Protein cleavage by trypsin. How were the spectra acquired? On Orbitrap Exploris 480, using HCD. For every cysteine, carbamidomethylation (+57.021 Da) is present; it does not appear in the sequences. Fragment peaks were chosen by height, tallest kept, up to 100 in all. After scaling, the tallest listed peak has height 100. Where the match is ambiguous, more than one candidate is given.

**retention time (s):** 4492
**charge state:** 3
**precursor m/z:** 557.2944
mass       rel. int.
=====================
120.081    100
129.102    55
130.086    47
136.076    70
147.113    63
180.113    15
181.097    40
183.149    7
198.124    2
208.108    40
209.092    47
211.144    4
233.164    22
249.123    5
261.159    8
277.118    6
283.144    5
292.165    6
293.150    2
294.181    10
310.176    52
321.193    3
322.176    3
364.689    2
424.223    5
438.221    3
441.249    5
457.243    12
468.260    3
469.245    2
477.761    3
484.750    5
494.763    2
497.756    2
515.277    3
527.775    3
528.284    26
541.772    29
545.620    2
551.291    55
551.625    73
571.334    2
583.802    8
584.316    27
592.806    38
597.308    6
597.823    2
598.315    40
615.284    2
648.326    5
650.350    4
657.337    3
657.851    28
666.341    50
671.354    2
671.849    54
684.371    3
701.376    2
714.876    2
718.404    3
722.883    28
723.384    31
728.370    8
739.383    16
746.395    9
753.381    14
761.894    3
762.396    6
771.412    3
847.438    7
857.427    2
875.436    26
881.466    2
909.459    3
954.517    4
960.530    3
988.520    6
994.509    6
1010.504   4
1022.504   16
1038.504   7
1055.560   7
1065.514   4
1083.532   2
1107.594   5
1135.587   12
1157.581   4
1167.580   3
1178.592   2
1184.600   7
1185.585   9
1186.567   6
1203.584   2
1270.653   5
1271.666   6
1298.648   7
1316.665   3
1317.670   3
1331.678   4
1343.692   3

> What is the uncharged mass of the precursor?
1668.861 Da, i.e. (m/z − 1.00728) × 3.

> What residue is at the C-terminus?
Lysine, i.e. K.

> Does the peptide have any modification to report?
Modifications to report: none.

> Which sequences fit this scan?
QPLFETNRNLFYK
Conf.: 0.99

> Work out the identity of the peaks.
120.081	immonium F
551.625	precursor-17^3
136.076	immonium Y
147.113	y1
129.102	y1-18
551.291	precursor-18^3
671.849	b11-18^2
310.176	y2
666.341	y10^2
130.086	y1-17
209.092	b2-17
598.315	b10-18^2
208.108	b2-18
592.806	y9^2
723.384	y11^2 M+1
541.772	b9-18^2
722.883	y11^2
528.284	y8^2
233.164	internal-LF-28
753.381	b12-18^2
457.243	y3
583.802	y9-18^2
261.159	internal-LF
1055.560	y8
183.149	internal-PL-28
1184.600	y9
292.165	y2-18
277.118	internal-FE
597.308	b5-18
249.123	internal-FE-28
484.750	b8-18^2
424.223	internal-LFY
954.517	y7
1331.678	y10
211.144	internal-PL
684.371	y5
321.193	b3-18
771.412	y12^2
322.176	b3-17
1167.580	y9-17
468.260	b4-18
477.761	y7^2
657.337	y10-18^2
293.150	y2-17
469.245	b4-17
198.124	a2

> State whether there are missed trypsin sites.
Cleavage was missed after R8, for a total of 1.